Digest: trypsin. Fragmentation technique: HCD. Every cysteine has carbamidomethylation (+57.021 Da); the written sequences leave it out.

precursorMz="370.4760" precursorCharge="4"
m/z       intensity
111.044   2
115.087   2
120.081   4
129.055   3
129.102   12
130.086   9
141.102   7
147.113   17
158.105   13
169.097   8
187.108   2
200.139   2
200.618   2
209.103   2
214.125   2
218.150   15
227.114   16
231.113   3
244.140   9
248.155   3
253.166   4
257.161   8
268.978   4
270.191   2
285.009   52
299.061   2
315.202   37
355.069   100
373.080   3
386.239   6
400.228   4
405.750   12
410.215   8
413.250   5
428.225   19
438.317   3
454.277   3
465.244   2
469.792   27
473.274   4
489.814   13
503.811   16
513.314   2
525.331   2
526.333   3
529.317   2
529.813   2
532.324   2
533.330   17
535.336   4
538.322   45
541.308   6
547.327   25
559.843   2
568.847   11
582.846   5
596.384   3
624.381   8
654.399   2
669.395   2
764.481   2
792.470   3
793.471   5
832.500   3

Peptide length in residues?
Residue count: 14.

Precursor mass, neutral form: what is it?
By the relation M = (m/z − 1.00728) × 4, M is 1477.875 Da.

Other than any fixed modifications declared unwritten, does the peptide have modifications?
The answer is no.

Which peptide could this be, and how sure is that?
SRPSLLRPVSAPAK [secure]

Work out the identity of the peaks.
{"147.113": "y1 +K", "218.150": "y2 +A", "315.202": "y3 +P", "158.105": "y3++", "386.239": "y4 +A", "473.274": "y5 +S", "669.395": "y7 +PV", "413.250": "y8++ +R", "469.792": "y9++ +L", "526.333": "y10++ +L", "244.140": "b2 +SR", "428.225": "b4 +PS", "541.308": "b5 +L", "654.399": "b6 +L", "405.750": "b7++ +R", "454.277": "b8++ +P", "503.811": "b9++ +V", "547.327": "b10++ +S", "582.846": "b11++ +A", "129.102": "y1-H2O", "130.086": "y1-NH3", "200.139": "y2-H2O", "227.114": "b2-NH3", "410.215": "b4-H2O", "793.471": "b7-NH3", "538.322": "b10-H2O++", "400.228": "a4", "513.314": "a5", "141.102": "int. AP-CO", "169.097": "int. AP", "187.108": "int. VS", "270.191": "int. LR"}

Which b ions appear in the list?
b2, b4, b5, b6, b7, b8, b9, b10 and b11.

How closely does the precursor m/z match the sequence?
Taking 370.4755 as the calculated m/z, the error equals +1.3 ppm.